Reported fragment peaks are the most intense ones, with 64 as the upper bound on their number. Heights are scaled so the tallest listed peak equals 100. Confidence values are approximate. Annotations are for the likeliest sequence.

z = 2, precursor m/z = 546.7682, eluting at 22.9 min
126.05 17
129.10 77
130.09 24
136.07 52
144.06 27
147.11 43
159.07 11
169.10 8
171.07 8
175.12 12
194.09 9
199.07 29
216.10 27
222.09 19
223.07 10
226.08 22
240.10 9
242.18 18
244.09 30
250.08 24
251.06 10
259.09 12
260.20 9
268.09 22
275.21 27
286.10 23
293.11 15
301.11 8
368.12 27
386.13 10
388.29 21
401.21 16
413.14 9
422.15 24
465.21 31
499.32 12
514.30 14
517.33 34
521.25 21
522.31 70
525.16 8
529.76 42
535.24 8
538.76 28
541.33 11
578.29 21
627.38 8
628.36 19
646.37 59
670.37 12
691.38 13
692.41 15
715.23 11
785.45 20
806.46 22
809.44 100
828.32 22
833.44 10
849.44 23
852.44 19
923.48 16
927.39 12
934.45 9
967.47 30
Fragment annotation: 147.11 [y1] | 465.21 [y4] | 578.29 [y5] | 691.38 [y6] | 849.44 [y8] | 244.09 [b2] | 301.11 [b3] | 129.10 [y1-H2O] | 130.09 [y1-NH3] | 401.21 [y4-CH4SO] | 514.30 [y5-CH4SO] | 627.38 [y6-CH4SO] | 785.45 [y8-CH4SO] | 226.08 [b2-H2O] | 216.10 [a2]
Top candidate: NEGTLIGNM(ox)K
Confidence in the match: 99%
Mods: oxidation on M9
Calculated monoisotopic mass: 1091.5281 Da
Matched intensity: 26%
Protein: Hypothetical lipoprotein (Fjoh_2420, A5FH76)
Residues: 83-92
Protein's organism: Flavobacterium johnsoniae

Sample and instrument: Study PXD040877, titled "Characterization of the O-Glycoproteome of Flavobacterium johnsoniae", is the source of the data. Origin (species): Flavobacterium johnsoniae UW101. Recorded for this sample: strain: UW101; material: soluble fraction; extract: SDS-PAGE gel bands, trypsin digest. Proteolytic enzyme: trypsin. Instrument = Orbitrap Fusion Lumos.